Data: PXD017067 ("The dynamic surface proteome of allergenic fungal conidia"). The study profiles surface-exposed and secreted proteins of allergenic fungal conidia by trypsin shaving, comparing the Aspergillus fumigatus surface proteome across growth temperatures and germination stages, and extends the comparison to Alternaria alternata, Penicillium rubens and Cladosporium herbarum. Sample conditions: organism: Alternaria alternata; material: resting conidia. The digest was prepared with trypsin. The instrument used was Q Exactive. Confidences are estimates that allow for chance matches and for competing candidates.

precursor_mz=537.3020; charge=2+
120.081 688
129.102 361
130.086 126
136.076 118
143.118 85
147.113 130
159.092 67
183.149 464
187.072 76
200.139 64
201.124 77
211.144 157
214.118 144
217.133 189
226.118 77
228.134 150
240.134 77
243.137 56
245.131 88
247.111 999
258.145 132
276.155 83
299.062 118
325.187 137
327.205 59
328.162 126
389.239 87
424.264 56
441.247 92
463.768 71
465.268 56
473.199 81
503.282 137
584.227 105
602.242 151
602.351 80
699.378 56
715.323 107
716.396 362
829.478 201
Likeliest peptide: FPINVNLEK, medium; else FPINVNIEK, very low
The I/L forms fit the peaks equally well.
Measured neutral mass: 1072.589 Da
Matched peaks, assuming the first: 120.081 -> imm(F), 129.102 -> y1-H2O, 130.086 -> y1-NH3, 147.113 -> y1, 217.133 -> a2, 243.137 -> y4-H2O 2+, 245.131 -> b2, 258.145 -> y2-H2O, 276.155 -> y2, 325.187 -> internal PIN, 327.205 -> internal INV, 328.162 -> internal NVN, 389.239 -> y3, 441.247 -> internal INVN, 463.768 -> y8 2+, 503.282 -> y4, 602.351 -> y5, 716.396 -> y6, 829.478 -> y7